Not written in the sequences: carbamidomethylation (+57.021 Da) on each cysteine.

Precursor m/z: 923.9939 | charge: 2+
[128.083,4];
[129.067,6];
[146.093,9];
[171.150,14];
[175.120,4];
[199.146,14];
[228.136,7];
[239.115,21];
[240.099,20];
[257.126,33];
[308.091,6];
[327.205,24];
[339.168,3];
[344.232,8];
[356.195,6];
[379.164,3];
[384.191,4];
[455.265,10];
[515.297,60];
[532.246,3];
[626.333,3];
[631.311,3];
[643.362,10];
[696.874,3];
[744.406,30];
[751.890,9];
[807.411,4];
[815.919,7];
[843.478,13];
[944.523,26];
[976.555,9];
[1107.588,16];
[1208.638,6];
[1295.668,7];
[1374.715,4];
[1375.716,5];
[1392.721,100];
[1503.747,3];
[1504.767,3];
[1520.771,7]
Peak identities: y1 +R at 175.12, y5 at 515.30, y6 +Q at 643.36, y7 +T at 744.41, y8 +V at 843.48, y9 +T at 944.52, y10 +Y at 1107.59, y11 +T at 1208.64, y12 +S at 1295.67, y13 +P at 1392.72, y14 +Q at 1520.77, b2 +VV at 199.15, b3 +Q at 327.21, b4 +Q at 455.27, y6-NH3 at 626.33, y13-H2O at 1374.72, y14-NH3 at 1503.75, y14-H2O++ at 751.89, y15-H2O++ at 815.92, a2 at 171.15, internal VQ at 228.14, internal QQ at 257.13, internal VQQ at 356.20, internal TQPG at 384.19, y13-H2O M+1 at 1375.72
Sequences that fit:
- VVQQPSTYTVTQPGSVR: very strong, 99%
Mods: none; Calculated monoisotopic mass: 1845.9585 Da; Matched intensity: 80%; Backbone bonds with an ion: 12 of 16; Taxon: Ixodes scapularis

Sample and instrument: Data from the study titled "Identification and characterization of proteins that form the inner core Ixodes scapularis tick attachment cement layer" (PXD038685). Species listed for the study: Ixodes scapularis and Oryctolagus cuniculus. Recorded for this sample: extract: urea protein extract, trypsin digest. Digested with trypsin. Tandem mass spectra were obtained on Q Exactive HF.